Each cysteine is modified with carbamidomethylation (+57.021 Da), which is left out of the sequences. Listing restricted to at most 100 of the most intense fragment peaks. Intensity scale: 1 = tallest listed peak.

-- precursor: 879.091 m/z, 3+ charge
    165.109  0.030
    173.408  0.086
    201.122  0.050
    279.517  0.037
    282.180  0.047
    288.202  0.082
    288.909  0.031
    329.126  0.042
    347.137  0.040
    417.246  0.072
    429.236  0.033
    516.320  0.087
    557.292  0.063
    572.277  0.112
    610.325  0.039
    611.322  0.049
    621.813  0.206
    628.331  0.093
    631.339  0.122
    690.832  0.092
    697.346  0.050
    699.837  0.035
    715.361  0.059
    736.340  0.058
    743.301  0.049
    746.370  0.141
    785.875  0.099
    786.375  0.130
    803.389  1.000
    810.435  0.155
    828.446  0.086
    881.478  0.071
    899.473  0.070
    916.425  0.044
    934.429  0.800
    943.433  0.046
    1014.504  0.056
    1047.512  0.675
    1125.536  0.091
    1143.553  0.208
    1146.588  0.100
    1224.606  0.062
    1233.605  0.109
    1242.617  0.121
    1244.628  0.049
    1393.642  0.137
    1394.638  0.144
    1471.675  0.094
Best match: VTVEQASIADEVCSVLMGDDVELR - 99%
Modifications: only the fixed ones; Chemical formula: C109H183N29O42S2; Share of listed intensity explained: 82%; Cleavages seen: 20 of 23; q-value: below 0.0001; Protein: DNA topoisomerase (ATP-hydrolyzing) (gyrBR, A0A0D8FW09); Species: Ferrimicrobium acidiphilum; Precursor neutral mass: 2634.251 Da; Order not fixed by the main ion series: V1-T2, V3-E4, L23-R24
Labelled peaks:
803.39 → y7
934.43 → y8
1047.51 → y9
1143.55 → b11
810.44 → b8-18
1394.64 → y12 isotope
746.37 → y6
1393.64 → y12
631.34 → y5
1242.62 → b12
1233.61 → y11
1146.59 → y10
1471.68 → b14-18
628.33 → b6
1125.54 → b11-18
516.32 → y4
828.45 → b8
288.20 → y2
417.25 → y3
881.48 → b9-18
899.47 → b9
557.29 → b5
1224.61 → b12-18
715.36 → b7
1014.50 → b10
697.35 → b7-18
201.12 → b2
282.18 → b3-18
916.43 → y8-18
329.13 → internal-VCS-18
347.14 → internal-VCS
610.33 → b6-18
429.24 → b4

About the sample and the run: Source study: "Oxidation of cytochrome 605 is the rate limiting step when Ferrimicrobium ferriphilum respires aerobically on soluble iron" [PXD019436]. Species: Ferrimicrobium acidiphilum DSM 19497. Experimental condition: strain: DSM 19497; material: cells. Cleaved with trypsin. The spectra come from Orbitrap Fusion, and fragmentation was by HCD.